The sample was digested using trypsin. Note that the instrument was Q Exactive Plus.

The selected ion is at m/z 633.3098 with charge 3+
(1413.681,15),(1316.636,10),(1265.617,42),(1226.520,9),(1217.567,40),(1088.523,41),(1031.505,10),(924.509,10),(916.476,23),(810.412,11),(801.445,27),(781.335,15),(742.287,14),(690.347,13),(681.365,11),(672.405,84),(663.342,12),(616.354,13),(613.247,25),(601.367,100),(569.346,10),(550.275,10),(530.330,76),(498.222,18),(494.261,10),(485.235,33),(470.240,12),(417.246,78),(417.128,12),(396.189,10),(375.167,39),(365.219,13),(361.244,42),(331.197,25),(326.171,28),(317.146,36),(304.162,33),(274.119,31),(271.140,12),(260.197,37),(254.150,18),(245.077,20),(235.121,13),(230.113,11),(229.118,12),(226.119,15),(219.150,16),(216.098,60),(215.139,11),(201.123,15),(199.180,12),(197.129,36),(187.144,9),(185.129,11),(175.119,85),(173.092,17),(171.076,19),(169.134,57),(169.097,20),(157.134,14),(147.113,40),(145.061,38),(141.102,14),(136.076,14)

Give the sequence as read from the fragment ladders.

The precursor sits at m/z 633.3098 with charge 3+, so the neutral mass is 1896.908 Da.

y series read C-terminus first; origin at water plus a proton (19.018):
y1 175.119: +156.101 = R
y2 304.162: +129.043 = E
y3 417.246: +113.084 = L/I
y4 530.330: +113.084 = L/I
y5 601.367: +71.037 = A
y6 672.405: +71.038 = A
y7 801.445: +129.040 = E
y8 916.476: +115.031 = D
y9 1031.505: +115.029 = D
y10 1088.523: +57.018 = G
y11 1217.567: +129.044 = E
y12 1316.636: +99.069 = V
y13 1413.681: +97.045 = P
Taking the last y ion from MH+ leaves 484.23 = residues not identified by this step

For the b series, read from the N-terminus and start from a proton (1.007):
b2 145.061: +144.054 = a mass that would fit G + S
b3 216.098: +71.037 = A
b4 317.146: +101.048 = T
b6 485.235: +168.089 = a mass that would fit A + P
b(n) 1226.520: +741.285 = residues not identified by this step

Sequence with mass gaps: [144.054]AT[168.089]PVEGDDEAALLER. L = Leu or Ile.

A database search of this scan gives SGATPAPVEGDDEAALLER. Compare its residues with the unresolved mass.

144.054 = SG (calculated 144.053)
168.089 = PA (calculated 168.090)
Its calculated mass is 1896.907 Da, and the precursor gives 1896.908.

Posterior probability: 99%
Fragment matches:
141.102 → int PA-CO
145.061 → b2
157.134 → int AL-CO
169.097 → int PA
169.134 → int PV-CO
173.092 → int AT
175.119 → y1
185.129 → int AL
197.129 → int PV
201.123 → int VE-CO
216.098 → b3
229.118 → int VE
230.113 → int GAT
245.077 → int DE
304.162 → y2
317.146 → b4
326.171 → int PVE
365.219 → int PAPV
396.189 → b5-H2O
417.128 → int EGDD
417.246 → y3
485.235 → b6
494.261 → int PAPVE
498.222 → int PVEGD
530.330 → y4
601.367 → y5
613.247 → int PVEGDD
663.342 → b8-H2O
672.405 → y6
801.445 → y7
916.476 → y8
1031.505 → y9
1088.523 → y10
1217.567 → y11
1226.520 → b13
1316.636 → y12
1413.681 → y13